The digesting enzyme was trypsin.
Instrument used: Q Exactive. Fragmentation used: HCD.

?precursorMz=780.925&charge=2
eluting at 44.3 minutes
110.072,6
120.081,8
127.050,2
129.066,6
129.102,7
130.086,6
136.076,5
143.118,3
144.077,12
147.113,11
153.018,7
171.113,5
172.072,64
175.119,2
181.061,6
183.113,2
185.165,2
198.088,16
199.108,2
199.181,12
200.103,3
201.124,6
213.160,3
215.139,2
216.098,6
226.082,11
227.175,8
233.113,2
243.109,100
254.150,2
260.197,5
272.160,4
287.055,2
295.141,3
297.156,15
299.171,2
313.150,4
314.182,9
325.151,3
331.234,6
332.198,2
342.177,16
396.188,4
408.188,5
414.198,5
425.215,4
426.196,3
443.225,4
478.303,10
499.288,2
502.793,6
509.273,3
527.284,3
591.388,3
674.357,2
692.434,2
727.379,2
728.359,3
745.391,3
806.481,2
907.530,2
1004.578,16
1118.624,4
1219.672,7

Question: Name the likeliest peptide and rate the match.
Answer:
* (carb)-QAVTNPTNTLFAIK, 90%

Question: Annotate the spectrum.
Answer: 147.113 y1; 260.197 y2; 331.234 y3; 478.303 y4; 591.388 y5; 692.434 y6; 806.481 y7; 907.530 y8; 1004.578 y9; 502.793 y9^2+; 1118.624 y10; 1219.672 y11; 172.072 b1; 243.109 b2; 342.177 b3; 443.225 b4; 129.102 y1-18; 130.086 y1-17; 226.082 b2-17; 325.151 b3-17; 425.215 b4-18; 426.196 b4-17; 144.077 a1; 314.182 a3; 143.118 internal-AV-28; 171.113 internal-AV; 183.113 internal-VT-18; 198.088 internal-TN-18; 199.108 internal-PT; 201.124 internal-VT; 215.139 internal-TL; 216.098 internal-TN; 254.150 internal-AVT-18; 272.160 internal-AVT; 295.141 internal-TNP-18; 313.150 internal-TNP; 332.198 internal-LFA; 414.198 internal-TNPT; 527.284 internal-PTNTL; 120.081 immonium F

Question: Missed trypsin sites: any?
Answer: No missed sites.

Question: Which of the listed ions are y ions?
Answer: y1, y2, y3, y4, y5, y6, y7, y8, y9, y10 and y11.

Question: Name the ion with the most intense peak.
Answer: Peak m/z 243.109 -> b2: the first 2 residues (QA), charge 1+.

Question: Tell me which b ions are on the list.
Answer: b1, b2, b3 and b4.